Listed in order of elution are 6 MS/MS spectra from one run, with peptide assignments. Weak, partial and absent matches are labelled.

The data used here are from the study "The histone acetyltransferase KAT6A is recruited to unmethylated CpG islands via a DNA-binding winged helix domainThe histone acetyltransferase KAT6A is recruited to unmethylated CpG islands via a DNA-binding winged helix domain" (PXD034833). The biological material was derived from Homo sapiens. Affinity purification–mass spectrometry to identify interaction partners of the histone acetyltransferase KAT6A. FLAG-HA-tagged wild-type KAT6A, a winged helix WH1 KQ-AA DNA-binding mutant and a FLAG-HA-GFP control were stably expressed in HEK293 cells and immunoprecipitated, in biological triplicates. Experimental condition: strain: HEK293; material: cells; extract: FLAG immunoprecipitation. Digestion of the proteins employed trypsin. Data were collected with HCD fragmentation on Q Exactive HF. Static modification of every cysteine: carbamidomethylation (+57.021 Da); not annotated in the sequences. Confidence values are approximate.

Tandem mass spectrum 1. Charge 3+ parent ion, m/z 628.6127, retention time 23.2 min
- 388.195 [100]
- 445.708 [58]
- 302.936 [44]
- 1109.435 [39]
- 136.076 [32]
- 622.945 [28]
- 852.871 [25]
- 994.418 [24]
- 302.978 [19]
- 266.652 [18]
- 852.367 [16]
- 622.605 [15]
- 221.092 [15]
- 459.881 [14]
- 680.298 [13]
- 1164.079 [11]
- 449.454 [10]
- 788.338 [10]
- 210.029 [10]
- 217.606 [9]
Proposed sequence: YGATDRSQDDGGENRSR
Reliability: 90%
Mods: none | Calculated monoisotopic mass: 1882.8154 Da | Error: +0.5 ppm | Backbone bonds with an ion: 4 of 16
Peak assignments:
- 388.195 [100] [y7 2+]
- 445.708 [58] [y8 2+]
- 302.936 [44] [?]
- 1109.435 [39] [?]
- 136.076 [32] [immonium Y]
- 622.945 [28] [prec-H2O 3+ 13C]
- 852.871 [25] [y16-NH3 2+ 13C]
- 994.418 [24] [b9]
- 302.978 [19] [?]
- 266.652 [18] [y4 2+]
- 852.367 [16] [y16-NH3 2+]
- 622.605 [15] [prec-H2O 3+]
- 221.092 [15] [b2]
- 459.881 [14] [?]
- 680.298 [13] [y12-NH3 2+]
- 1164.079 [11] [?]
- 449.454 [10] [?]
- 788.338 [10] [y14-NH3 2+]
- 210.029 [10] [?]
- 217.606 [9] [?]

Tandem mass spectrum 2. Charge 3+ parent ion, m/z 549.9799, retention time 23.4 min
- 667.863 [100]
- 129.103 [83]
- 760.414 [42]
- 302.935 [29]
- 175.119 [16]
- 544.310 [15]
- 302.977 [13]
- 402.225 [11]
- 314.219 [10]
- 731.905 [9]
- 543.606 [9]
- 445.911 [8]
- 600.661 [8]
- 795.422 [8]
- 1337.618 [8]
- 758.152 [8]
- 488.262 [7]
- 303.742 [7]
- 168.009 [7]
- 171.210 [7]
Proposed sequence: KGKPHCSRNPVLVR
Reliability: 90%
Mods: only the fixed ones | Calculated monoisotopic mass: 1646.9151 Da | Error: +1.7 ppm | Backbone bonds with an ion: 4 of 13
Peak assignments:
- 667.863 [100] [y11 2+]
- 129.103 [83] [?]
- 760.414 [42] [y13 2+]
- 302.935 [29] [?]
- 175.119 [16] [y1]
- 544.310 [15] [prec-NH3 3+]
- 302.977 [13] [?]
- 402.225 [11] [?]
- 314.219 [10] [b3]
- 731.905 [9] [y12 2+]
- 543.606 [9] [?]
- 445.911 [8] [?]
- 600.661 [8] [?]
- 795.422 [8] [?]
- 1337.618 [8] [?]
- 758.152 [8] [?]
- 488.262 [7] [?]
- 303.742 [7] [?]
- 168.009 [7] [?]
- 171.210 [7] [?]

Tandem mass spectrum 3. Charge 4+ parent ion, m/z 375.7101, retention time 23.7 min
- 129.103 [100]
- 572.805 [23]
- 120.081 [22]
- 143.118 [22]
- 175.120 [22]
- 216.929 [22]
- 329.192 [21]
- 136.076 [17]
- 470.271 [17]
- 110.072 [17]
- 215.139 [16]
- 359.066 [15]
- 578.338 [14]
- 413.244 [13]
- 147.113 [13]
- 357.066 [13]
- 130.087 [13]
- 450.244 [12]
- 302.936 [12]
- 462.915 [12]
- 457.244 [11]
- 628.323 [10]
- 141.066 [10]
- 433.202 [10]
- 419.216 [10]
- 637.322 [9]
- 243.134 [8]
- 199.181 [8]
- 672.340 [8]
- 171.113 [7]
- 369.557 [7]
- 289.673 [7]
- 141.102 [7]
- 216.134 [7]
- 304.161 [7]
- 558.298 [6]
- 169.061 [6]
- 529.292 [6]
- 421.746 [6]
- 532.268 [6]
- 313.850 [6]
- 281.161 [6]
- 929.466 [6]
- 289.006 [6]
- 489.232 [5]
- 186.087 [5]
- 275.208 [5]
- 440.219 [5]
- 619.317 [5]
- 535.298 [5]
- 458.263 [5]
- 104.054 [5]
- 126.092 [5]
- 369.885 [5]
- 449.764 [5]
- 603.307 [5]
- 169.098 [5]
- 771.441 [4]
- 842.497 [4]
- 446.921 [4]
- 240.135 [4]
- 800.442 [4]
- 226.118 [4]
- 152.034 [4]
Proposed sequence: ILESKEKNTQGPR
Reliability: 99%
Mods: none | Calculated monoisotopic mass: 1498.8104 Da | Error: +0.6 ppm | Backbone bonds with an ion: 11 of 12
Peak assignments:
- 129.103 [100] [?]
- 572.805 [23] [y10 2+]
- 120.081 [22] [?]
- 143.118 [22] [?]
- 175.120 [22] [y1]
- 216.929 [22] [?]
- 329.192 [21] [y3]
- 136.076 [17] [?]
- 470.271 [17] [?]
- 110.072 [17] [?]
- 215.139 [16] [?]
- 359.066 [15] [?]
- 578.338 [14] [?]
- 413.244 [13] [?]
- 147.113 [13] [?]
- 357.066 [13] [?]
- 130.087 [13] [?]
- 450.244 [12] [?]
- 302.936 [12] [?]
- 462.915 [12] [y12 3+]
- 457.244 [11] [y4]
- 628.323 [10] [y11-H2O 2+]
- 141.066 [10] [?]
- 433.202 [10] [?]
- 419.216 [10] [?]
- 637.322 [9] [y11 2+]
- 243.134 [8] [?]
- 199.181 [8] [a2]
- 672.340 [8] [y6]
- 171.113 [7] [?]
- 369.557 [7] [?]
- 289.673 [7] [?]
- 141.102 [7] [?]
- 216.134 [7] [?]
- 304.161 [7] [?]
- 558.298 [6] [y5]
- 169.061 [6] [?]
- 529.292 [6] [y9 2+]
- 421.746 [6] [?]
- 532.268 [6] [?]
- 313.850 [6] [?]
- 281.161 [6] [?]
- 929.466 [6] [y8]
- 289.006 [6] [?]
- 489.232 [5] [?]
- 186.087 [5] [?]
- 275.208 [5] [?]
- 440.219 [5] [y4-NH3]
- 619.317 [5] [?]
- 535.298 [5] [?]
- 458.263 [5] [?]
- 104.054 [5] [?]
- 126.092 [5] [?]
- 369.885 [5] [?]
- 449.764 [5] [?]
- 603.307 [5] [?]
- 169.098 [5] [?]
- 771.441 [4] [?]
- 842.497 [4] [?]
- 446.921 [4] [?]
- 240.135 [4] [?]
- 800.442 [4] [y7]
- 226.118 [4] [?]
- 152.034 [4] [?]

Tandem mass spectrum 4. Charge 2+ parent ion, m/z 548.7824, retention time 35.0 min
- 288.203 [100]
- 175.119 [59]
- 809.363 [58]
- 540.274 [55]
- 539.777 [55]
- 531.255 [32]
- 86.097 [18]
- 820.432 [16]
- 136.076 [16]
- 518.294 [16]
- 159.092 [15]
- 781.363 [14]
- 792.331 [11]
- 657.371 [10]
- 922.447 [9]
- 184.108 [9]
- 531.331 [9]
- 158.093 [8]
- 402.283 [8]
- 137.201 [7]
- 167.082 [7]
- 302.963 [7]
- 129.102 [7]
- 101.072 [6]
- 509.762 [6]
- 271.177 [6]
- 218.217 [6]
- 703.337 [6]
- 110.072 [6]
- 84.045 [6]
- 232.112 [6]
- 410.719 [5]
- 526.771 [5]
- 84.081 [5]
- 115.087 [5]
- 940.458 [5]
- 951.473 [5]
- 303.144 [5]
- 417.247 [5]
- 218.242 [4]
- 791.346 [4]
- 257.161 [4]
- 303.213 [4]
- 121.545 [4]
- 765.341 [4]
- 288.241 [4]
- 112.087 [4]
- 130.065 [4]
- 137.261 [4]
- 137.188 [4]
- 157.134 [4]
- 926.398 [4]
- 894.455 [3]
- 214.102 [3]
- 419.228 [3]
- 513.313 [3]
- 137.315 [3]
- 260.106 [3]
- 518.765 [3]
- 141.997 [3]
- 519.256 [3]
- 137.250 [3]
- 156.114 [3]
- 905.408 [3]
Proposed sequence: QMYRTEIR
Reliability: 99%
Mods: none | Calculated monoisotopic mass: 1095.5495 Da | Error: +0.7 ppm | Backbone bonds with an ion: 5 of 7
Peak assignments:
- 288.203 [100] [y2]
- 175.119 [59] [y1]
- 809.363 [58] [b6]
- 540.274 [55] [prec-NH3 2+]
- 539.777 [55] [prec-H2O 2+]
- 531.255 [32] [?]
- 86.097 [18] [immonium L/I]
- 820.432 [16] [y6-NH3]
- 136.076 [16] [immonium Y]
- 518.294 [16] [y4]
- 159.092 [15] [?]
- 781.363 [14] [a6]
- 792.331 [11] [b6-NH3]
- 657.371 [10] [y5-NH3]
- 922.447 [9] [b7]
- 184.108 [9] [?]
- 531.331 [9] [?]
- 158.093 [8] [y1-NH3]
- 402.283 [8] [?]
- 137.201 [7] [?]
- 167.082 [7] [?]
- 302.963 [7] [?]
- 129.102 [7] [?]
- 101.072 [6] [a1]
- 509.762 [6] [?]
- 271.177 [6] [y2-NH3]
- 218.217 [6] [?]
- 703.337 [6] [?]
- 110.072 [6] [?]
- 84.045 [6] [immonium E-H2O]
- 232.112 [6] [a2]
- 410.719 [5] [y6-NH3 2+]
- 526.771 [5] [?]
- 84.081 [5] [?]
- 115.087 [5] [?]
- 940.458 [5] [?]
- 951.473 [5] [y7-NH3]
- 303.144 [5] [?]
- 417.247 [5] [y3]
- 218.242 [4] [?]
- 791.346 [4] [b6-H2O]
- 257.161 [4] [?]
- 303.213 [4] [?]
- 121.545 [4] [?]
- 765.341 [4] [?]
- 288.241 [4] [?]
- 112.087 [4] [immonium R-NH3]
- 130.065 [4] [?]
- 137.261 [4] [?]
- 137.188 [4] [?]
- 157.134 [4] [?]
- 926.398 [4] [?]
- 894.455 [3] [a7]
- 214.102 [3] [?]
- 419.228 [3] [?]
- 513.313 [3] [?]
- 137.315 [3] [?]
- 260.106 [3] [b2]
- 518.765 [3] [?]
- 141.997 [3] [?]
- 519.256 [3] [?]
- 137.250 [3] [?]
- 156.114 [3] [?]
- 905.408 [3] [?]

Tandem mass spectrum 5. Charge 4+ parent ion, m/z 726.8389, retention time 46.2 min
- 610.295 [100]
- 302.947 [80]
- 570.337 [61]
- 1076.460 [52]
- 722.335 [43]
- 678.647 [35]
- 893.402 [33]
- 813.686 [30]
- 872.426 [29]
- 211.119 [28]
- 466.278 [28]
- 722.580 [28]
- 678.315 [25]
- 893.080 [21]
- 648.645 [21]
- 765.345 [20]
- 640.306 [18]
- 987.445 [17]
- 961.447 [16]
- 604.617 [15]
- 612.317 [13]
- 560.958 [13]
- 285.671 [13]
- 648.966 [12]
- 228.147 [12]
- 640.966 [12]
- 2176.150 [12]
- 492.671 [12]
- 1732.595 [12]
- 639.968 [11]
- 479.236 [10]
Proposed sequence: ARPATDSFDDYPPRRGDDSFGDKYR
Reliability: 90%
Mods: none | Calculated monoisotopic mass: 2903.3223 Da | Error: +1.4 ppm | Backbone bonds with an ion: 7 of 24
Peak assignments:
- 610.295 [100] [y15 3+]
- 302.947 [80] [?]
- 570.337 [61] [?]
- 1076.460 [52] [b10]
- 722.335 [43] [prec-H2O 4+]
- 678.647 [35] [b18 3+ 13C]
- 893.402 [33] [b16-NH3 2+]
- 813.686 [30] [b22 3+]
- 872.426 [29] [y7]
- 211.119 [28] [b2-NH3]
- 466.278 [28] [y3]
- 722.580 [28] [prec-NH3 4+]
- 678.315 [25] [b18 3+]
- 893.080 [21] [y23 3+]
- 648.645 [21] [y16 3+]
- 765.345 [20] [?]
- 640.306 [18] [b17 3+ 13C]
- 987.445 [17] [y8]
- 961.447 [16] [b9]
- 604.617 [15] [?]
- 612.317 [13] [b6]
- 560.958 [13] [?]
- 285.671 [13] [?]
- 648.966 [12] [?]
- 228.147 [12] [b2]
- 640.966 [12] [?]
- 2176.150 [12] [?]
- 492.671 [12] [?]
- 1732.595 [12] [?]
- 639.968 [11] [b17 3+]
- 479.236 [10] [?]

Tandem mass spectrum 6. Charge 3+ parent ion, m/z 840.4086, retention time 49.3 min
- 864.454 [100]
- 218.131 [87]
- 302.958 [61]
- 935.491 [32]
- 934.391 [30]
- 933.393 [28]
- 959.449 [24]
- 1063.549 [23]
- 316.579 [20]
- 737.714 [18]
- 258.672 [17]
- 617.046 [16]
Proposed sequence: SGGQVSKSNNPEDGVQAPSSTAVFR
Reliability: 60%
Other possibilities: something unlisted (prob. 40%)
Peak assignments:
- 864.454 [100] [y8]
- 218.131 [87] [?]
- 302.958 [61] [?]
- 935.491 [32] [y9]
- 934.391 [30] [?]
- 933.393 [28] [?]
- 959.449 [24] [b10]
- 1063.549 [23] [y10]
- 316.579 [20] [?]
- 737.714 [18] [?]
- 258.672 [17] [?]
- 617.046 [16] [?]